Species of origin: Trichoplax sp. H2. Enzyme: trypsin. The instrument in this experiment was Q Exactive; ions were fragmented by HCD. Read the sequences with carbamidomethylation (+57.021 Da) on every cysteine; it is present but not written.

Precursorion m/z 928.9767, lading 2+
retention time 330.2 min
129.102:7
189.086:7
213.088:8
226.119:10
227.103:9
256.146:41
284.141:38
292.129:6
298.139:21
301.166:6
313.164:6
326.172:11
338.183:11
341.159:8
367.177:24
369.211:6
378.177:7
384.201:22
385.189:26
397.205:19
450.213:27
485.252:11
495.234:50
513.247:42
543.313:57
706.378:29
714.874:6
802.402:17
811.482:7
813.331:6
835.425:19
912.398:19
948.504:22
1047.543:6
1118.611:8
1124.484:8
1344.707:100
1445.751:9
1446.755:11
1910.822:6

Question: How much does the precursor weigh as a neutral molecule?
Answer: The neutral mass is 1855.939 Da, from (m/z − 1.00728) × 2.

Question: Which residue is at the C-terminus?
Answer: K, that is, lysine.

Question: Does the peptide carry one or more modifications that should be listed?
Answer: No modification to report.

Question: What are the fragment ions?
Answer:
- 1344.707: y12
- 543.313: y5
- 495.234: b5-H2O
- 513.247: b5
- 256.146: internal-PW-CO
- 284.141: internal-PW
- 706.378: y6
- 385.189: internal-PWT
- 367.177: internal-PWT-H2O
- 948.504: y8
- 298.139: internal-PEA
- 835.425: y7
- 1446.755: y13+i
- 485.252: a5
- 226.119: b3
- 227.103: internal-PE
- 1445.751: y13
- 341.159: internal-GPW
- 1118.611: y10
- 129.102: y1-H2O
- 714.874: y13-NH3^2

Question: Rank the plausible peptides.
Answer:
1. AGPWTPEAVIEYPEAVK | 0.99

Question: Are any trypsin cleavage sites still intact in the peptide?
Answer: Zero.